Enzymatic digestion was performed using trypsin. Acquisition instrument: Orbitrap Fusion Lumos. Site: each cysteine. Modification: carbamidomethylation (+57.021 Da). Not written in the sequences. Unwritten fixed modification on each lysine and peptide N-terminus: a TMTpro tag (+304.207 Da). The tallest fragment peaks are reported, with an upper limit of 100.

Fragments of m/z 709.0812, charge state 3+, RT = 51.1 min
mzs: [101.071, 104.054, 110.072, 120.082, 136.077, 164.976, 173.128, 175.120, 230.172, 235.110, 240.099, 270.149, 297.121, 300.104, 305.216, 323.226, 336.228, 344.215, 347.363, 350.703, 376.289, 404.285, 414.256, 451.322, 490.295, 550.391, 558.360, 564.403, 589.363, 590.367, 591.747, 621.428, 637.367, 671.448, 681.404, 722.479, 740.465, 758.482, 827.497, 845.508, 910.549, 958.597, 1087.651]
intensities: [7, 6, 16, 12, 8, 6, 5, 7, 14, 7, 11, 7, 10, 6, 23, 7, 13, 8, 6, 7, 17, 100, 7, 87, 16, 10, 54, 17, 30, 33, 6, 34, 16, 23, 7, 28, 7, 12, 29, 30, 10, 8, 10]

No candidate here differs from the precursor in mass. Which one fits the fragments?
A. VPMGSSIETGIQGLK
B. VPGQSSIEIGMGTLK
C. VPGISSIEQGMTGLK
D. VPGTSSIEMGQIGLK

C

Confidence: 0.99
Marked peaks: 451.32: y1, 564.40: y2, 621.43: y3, 722.48: y4, 910.55: y6, 404.29: b1, 558.36: b3, 671.45: b4, 758.48: b5, 845.51: b6, 958.60: b7, 1087.65: b8, 740.47: b5-H2O, 827.50: b6-H2O, 376.29: a1, 101.07: imm. Q, 104.05: imm. M, 305.22: intact tag